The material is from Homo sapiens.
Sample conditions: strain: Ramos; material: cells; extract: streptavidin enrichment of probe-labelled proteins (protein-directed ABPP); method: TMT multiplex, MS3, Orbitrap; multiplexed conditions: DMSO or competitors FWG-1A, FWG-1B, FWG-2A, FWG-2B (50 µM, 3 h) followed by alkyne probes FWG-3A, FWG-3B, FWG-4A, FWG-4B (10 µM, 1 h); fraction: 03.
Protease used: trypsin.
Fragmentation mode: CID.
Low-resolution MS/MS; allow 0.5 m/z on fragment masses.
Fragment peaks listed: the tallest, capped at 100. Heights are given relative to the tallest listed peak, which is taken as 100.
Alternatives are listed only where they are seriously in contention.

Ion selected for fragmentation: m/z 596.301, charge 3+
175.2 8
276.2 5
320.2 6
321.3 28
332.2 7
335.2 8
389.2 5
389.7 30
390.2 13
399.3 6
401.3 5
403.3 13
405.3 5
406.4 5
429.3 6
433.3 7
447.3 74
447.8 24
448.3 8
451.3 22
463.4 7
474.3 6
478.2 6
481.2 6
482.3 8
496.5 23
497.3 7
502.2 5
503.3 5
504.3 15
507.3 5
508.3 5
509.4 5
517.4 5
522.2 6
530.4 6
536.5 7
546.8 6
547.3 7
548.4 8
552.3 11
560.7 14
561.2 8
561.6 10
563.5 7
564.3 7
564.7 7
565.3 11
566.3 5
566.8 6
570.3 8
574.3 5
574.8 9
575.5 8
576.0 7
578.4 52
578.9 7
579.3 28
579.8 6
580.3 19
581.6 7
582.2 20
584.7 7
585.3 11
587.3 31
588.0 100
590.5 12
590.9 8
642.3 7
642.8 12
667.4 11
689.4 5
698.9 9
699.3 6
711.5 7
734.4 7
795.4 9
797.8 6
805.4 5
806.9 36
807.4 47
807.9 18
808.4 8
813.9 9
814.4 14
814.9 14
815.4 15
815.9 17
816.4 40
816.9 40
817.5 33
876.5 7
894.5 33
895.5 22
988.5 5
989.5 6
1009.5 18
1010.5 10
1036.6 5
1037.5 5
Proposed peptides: {"[+304.2071]-SRDDDVQYLTDR": "secure, 99%"}
Modifications: a TMTpro tag on the N-terminus | Chemical formula: C68[13C]7H120N20[15N]2O28 | Theoretical neutral mass: 1785.8818 Da | Cleavages seen: 7 of 11 | Neutral mass: 1785.881 Da | Residues the ladder does not order: S1-R2, L9-D11
Fragment matches:
| m/z | ion |
|---|---|
| 175.2 | y1 |
| 504.3 | y4 |
| 667.4 | y5 |
| 795.4 | y6 |
| 894.5 | y7 |
| 1009.5 | y8 |
| 548.4 | b2 |
| 389.7 | b4(2+) |
| 447.3 | b5(2+) |
| 560.7 | b7(2+) |
| 642.8 | b8(2+) |
| 807.4 | b11(2+) |
| 530.4 | b2-H2O |
| 590.5 | parent-H2O(3+) |
| 895.5 | y7 M+1 |
| 1010.5 | y8 M+1 |